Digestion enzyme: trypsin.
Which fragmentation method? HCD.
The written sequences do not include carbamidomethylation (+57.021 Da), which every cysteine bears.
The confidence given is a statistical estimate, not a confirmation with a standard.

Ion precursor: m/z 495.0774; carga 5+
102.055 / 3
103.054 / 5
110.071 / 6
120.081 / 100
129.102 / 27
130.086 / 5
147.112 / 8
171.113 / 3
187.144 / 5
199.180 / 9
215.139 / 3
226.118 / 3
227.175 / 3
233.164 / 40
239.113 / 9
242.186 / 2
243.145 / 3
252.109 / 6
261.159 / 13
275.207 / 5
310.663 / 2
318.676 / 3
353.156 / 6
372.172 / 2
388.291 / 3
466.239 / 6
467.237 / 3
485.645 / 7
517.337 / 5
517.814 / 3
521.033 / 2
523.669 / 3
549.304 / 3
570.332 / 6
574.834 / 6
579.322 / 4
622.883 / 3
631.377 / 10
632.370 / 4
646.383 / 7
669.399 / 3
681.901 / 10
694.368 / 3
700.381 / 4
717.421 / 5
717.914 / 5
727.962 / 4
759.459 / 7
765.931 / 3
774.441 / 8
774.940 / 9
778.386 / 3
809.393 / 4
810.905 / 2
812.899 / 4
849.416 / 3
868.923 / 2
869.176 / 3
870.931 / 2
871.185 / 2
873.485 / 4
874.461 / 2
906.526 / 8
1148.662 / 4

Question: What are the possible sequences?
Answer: FLITHNPTNATLNKFIEELKK [secure, 99%]

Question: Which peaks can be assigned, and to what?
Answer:
102.055 imm E
110.071 imm H
120.081 imm F
129.102 y1-H2O+
130.086 y1-NH3+
147.112 y1+
187.144 int. IT-CO
199.180 int. LI-CO
215.139 int. IT
227.175 int. LI
233.164 a2+
239.113 int. TH
242.186 int. LK
243.145 int. NK
252.109 int. HN
261.159 b2+
275.207 y2+
353.156 int. THN
372.172 int. IEE
388.291 y3+
466.239 int. ITHN
517.337 y4+
517.814 y8++
574.834 y9++
631.377 y10++
681.901 y11++
717.421 y12++
759.459 y6+
765.931 y13-NH3++
774.441 y13++
774.940 y13++ M+1
873.485 y15++
906.526 y7+
1148.662 y9+

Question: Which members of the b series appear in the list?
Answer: b2.